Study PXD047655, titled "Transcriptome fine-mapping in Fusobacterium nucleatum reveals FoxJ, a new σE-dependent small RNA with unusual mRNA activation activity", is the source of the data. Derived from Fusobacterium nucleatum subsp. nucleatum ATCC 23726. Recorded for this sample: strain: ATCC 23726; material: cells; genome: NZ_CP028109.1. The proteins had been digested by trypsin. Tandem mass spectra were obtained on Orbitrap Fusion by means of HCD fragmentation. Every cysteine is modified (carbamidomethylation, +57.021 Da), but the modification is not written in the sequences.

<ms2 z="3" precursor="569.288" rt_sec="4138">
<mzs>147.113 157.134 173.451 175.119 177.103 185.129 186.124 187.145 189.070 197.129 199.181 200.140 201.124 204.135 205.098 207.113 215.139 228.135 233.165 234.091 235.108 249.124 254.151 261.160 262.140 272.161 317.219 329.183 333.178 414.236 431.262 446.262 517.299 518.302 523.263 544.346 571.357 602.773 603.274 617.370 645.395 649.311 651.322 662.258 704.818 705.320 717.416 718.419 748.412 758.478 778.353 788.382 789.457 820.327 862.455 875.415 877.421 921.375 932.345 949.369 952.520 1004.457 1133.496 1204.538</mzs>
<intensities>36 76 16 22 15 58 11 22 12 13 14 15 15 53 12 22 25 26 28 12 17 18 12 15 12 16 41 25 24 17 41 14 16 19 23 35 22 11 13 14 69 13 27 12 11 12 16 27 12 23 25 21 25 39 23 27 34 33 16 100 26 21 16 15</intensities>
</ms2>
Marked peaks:
175.12 y1
523.26 y4
651.32 y5
788.38 y6
875.42 y7
1004.46 y8
1133.50 y9
1204.54 y10
602.77 y10(2+)
704.82 y12(2+)
185.13 b2
157.13 a2
603.27 y10(2+) M+1
705.32 y12(2+) M+1
Proposed peptides:
1. LALGFAEESHQGQYR | fairly high, 90%
Calculated mass: 1704.8220 Da | Backbone bonds with an ion: 10 of 14 | From protein: RelA/SpoT family protein (relA, D5RBD6) | Taxon: Fusobacterium nucleatum | Neutral mass: 1704.842 Da